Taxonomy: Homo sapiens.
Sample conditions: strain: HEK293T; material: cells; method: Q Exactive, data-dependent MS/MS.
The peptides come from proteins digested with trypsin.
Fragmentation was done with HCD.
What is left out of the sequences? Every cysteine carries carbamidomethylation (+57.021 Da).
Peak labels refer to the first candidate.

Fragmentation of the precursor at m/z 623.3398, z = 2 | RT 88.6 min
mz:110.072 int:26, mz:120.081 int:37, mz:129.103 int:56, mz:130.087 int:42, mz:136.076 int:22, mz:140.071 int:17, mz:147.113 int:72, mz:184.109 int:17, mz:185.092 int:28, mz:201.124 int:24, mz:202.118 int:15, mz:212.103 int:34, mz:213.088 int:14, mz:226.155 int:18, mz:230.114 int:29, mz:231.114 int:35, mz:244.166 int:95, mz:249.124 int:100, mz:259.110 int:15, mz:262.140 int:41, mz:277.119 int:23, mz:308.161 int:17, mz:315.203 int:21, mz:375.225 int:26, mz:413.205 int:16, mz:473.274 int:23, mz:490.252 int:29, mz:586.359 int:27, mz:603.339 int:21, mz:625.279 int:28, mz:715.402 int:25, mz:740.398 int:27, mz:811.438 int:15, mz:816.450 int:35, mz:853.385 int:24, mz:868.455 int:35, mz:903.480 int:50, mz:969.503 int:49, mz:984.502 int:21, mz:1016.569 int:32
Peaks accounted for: {"y2": 244.166, "y1": 147.113, "y1-H2O": 129.103, "y9": 903.480, "y1-NH3": 130.087, "y8": 816.450, "b2-H2O": 212.103, "y10": 1016.569, "b2": 230.114, "y6": 586.359, "y7": 715.402, "internal LS": 201.124, "y5": 473.274, "y3": 315.203, "b10-H2O": 984.502, "y2-H2O": 226.155, "b4-NH3": 413.205, "a2": 202.118, "b2-NH3": 213.088}
Interpretation: QTLSTELSAAPK, probability 0.99
PTMs: none
Elemental formula: C53H92N14O20
Monoisotopic mass: 1244.6612 Da
Precursor mass error: +3.1 ppm
Explained intensity: 51%
From protein: Selenocysteine insertion sequence-binding protein 2 (SECISBP2, Q96T21)
Protein positions: 306-317
Observed mass: 1244.665 Da
Stretches of unproven order: Q1-T2, S8-A9
Likely interfering peptide: EFTGAHIDIDK (2+), giving y2 262.140, b2 277.119, y3 375.225, y4 490.252, y5 603.339, y6 740.398, y7 811.438, y8 868.455, y9 969.503